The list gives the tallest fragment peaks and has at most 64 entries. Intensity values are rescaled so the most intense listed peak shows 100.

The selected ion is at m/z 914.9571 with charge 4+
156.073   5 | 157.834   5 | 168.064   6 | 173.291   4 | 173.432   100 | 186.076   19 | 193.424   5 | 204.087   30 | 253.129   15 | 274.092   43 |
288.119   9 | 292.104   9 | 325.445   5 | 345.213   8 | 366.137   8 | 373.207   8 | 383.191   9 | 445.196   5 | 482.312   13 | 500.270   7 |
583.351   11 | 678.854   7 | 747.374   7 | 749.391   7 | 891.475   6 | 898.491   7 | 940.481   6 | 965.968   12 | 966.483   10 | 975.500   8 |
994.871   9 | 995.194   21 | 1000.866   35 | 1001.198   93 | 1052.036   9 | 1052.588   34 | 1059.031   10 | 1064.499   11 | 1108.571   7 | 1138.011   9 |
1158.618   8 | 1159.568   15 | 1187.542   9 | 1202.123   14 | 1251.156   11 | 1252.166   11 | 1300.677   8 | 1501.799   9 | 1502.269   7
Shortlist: no reliable match
Neutral mass: 3655.799 Da

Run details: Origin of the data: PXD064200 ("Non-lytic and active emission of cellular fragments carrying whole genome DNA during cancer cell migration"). Material from Mus musculus was analysed. Proteolytic enzyme: trypsin. The instrument in this experiment was Orbitrap Fusion.